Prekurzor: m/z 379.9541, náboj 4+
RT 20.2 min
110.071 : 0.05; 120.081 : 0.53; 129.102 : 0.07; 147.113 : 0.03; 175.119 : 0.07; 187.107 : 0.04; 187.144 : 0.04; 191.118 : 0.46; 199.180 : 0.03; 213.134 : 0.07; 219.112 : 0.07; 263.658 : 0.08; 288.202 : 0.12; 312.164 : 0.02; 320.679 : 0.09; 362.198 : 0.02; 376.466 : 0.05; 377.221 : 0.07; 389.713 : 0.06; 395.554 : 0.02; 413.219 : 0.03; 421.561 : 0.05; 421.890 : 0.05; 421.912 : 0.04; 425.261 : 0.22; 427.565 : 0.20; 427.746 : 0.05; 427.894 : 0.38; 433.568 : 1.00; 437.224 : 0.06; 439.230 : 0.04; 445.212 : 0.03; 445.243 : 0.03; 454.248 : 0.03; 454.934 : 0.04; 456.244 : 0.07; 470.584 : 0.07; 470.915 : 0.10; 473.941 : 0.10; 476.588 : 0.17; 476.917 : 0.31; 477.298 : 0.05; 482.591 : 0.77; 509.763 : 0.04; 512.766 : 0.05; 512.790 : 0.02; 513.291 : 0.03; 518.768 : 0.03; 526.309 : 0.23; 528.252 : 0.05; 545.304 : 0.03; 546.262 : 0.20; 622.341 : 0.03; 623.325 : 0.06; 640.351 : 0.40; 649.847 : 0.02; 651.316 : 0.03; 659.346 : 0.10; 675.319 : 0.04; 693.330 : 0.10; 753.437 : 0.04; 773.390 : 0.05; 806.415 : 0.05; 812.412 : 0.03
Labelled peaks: 175.119 -> y1, 288.202 -> y2, 425.261 -> y3, 213.134 -> y3^2, 526.309 -> y4, 263.658 -> y4^2, 640.351 -> y5, 320.679 -> y5^2, 753.437 -> y6, 377.221 -> y6^2, 427.746 -> y7^2, 395.554 -> y10^3, 649.847 -> y11^2, 433.568 -> y11^3, 482.591 -> y12^3, 362.198 -> y12^4, 219.112 -> b2, 439.230 -> b8^2, 622.341 -> y5-H2O, 623.325 -> y5-NH3, 312.164 -> y5-NH3^2, 191.118 -> a2, 445.212 -> NRSS internal, 110.071 -> Imm-H, 120.081 -> Imm-F
Candidate: AFNRSSTLNTHIR [99%]
Modified residues: none
Calculated monoisotopic mass: 1515.7906 Da
Precursor mass error: -2.2 ppm
Measured neutral mass: 1515.787 Da

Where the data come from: Sample details: run type: standard. Dissociation method: HCD. Source: synthetic peptides.